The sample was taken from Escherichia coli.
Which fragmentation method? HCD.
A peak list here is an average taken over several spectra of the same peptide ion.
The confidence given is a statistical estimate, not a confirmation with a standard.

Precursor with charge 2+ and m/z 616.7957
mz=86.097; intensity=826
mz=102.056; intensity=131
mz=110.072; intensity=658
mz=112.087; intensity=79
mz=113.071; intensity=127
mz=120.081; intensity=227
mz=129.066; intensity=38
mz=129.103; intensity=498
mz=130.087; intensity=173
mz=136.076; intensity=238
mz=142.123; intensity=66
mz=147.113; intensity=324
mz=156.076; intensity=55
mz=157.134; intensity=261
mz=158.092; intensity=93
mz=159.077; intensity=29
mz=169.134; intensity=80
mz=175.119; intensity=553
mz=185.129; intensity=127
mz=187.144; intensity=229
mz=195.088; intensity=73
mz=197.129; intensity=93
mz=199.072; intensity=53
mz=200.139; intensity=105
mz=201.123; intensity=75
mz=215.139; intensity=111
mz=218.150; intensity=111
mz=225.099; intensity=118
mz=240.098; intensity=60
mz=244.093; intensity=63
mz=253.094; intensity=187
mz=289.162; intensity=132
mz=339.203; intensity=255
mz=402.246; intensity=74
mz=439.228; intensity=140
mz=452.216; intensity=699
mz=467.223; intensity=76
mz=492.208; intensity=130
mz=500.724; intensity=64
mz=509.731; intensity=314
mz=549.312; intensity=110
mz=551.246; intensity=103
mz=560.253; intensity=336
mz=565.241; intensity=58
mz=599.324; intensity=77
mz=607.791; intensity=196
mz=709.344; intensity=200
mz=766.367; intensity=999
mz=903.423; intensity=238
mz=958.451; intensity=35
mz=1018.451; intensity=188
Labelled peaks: 175.119: y1+; 289.162: y2+; 402.246: y3+; 549.312: y4+; 709.344: y5+; 766.367: y6+; 903.423: y7+; 452.216: y7++; 1018.451: y8+; 509.731: y8++; 560.253: y9++; 215.139: b2+; 467.223: b4+; 158.092: y1-NH3+; 500.724: y8-H2O++; 551.246: y9-H2O++; 197.129: b2-H2O+; 187.144: a2+; 439.228: a4+; 607.791: precursor-H2O++; 195.088: internal HG; 225.099: internal DH-CO; 253.094: internal DH; 86.097: imm. L/I; 110.072: imm. H; 112.087: imm. R-NH3; 120.081: imm. F
Call: LTDHGC(+57.02)FLNR - 0.99
Mods: carbamidomethylation on C6 | Matched intensity: 69% | Protein's organism: Escherichia coli